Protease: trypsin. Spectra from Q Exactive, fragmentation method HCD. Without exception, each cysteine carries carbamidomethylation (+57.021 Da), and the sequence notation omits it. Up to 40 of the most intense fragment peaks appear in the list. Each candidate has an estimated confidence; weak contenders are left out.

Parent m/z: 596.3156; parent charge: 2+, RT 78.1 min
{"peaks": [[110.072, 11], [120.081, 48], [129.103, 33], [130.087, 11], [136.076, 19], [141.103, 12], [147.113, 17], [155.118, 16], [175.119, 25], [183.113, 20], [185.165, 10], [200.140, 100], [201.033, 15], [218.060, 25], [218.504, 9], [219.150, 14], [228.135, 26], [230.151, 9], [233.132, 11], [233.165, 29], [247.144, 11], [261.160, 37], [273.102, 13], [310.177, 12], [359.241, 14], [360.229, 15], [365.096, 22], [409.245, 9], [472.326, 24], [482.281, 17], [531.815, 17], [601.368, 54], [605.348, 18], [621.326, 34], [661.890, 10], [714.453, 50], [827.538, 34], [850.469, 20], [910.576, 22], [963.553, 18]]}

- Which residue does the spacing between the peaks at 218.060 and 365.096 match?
  The interval measures 147.036 and matches methionine (M) with oxidation, residue mass 147.035.

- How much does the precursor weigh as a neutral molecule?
  1190.617 Da, obtained as 2 × (m/z − 1.00728).

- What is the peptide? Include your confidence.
  GCM[Oxidation]LIELALR
Confidence: confident, 99%

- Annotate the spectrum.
  175.119 → y1
359.241 → y3
472.326 → y4
601.368 → y5
714.453 → y6
827.538 → y7
218.060 → b2
365.096 → b3
910.576 → y8-CH4SO